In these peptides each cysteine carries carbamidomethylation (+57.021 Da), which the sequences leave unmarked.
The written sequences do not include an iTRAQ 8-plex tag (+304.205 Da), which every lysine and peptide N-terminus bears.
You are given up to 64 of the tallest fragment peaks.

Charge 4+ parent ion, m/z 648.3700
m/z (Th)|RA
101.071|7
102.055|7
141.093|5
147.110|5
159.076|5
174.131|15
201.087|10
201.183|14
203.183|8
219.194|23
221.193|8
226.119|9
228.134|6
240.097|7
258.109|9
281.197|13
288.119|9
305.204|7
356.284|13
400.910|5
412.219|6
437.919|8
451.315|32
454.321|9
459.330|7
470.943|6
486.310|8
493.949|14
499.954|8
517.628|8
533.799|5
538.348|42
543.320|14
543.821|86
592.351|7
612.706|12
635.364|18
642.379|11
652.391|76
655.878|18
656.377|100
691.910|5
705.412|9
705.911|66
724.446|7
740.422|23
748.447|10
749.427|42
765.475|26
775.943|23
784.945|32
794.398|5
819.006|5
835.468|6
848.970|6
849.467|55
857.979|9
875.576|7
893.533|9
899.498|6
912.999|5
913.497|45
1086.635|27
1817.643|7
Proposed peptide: KSFDPQVSAEQLNSK
Conf.: 0.99
PTMs: only the fixed ones
Calculated mass: 2589.4530 Da
Intensity explained: 72%
Bond coverage: 12 of 14
Measured neutral mass: 2589.451 Da
Stretches of unproven order: K1-F3
Fragment annotation:
imm. Q: 101.071
imm. E: 102.055
internal SA: 159.076
internal AE: 201.087
internal PQ: 226.119
internal QV: 228.134
internal EQ-H2O: 240.097
internal EQ: 258.109
internal SAE: 288.119
internal PQVS: 412.219
y1: 451.315
b3 2+: 486.310
y2: 538.348
b4 2+: 543.821
b5 2+: 592.351
y3-NH3: 635.364
y3: 652.391
b6 2+: 656.377
b7 2+: 705.911
b8-H2O 2+: 740.422
y4-NH3: 748.447
b8 2+: 749.427
y4: 765.475
b9-H2O 2+: 775.943
b9 2+: 784.945
b10 2+: 849.467
y5: 893.533
b11 2+: 913.497
b4: 1086.635

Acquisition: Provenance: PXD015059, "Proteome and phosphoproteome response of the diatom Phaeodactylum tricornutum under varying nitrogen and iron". Derived from Phaeodactylum tricornutum. Sample details: material: cells; fraction: fraction 4. The measurements were made on LTQ Orbitrap Velos.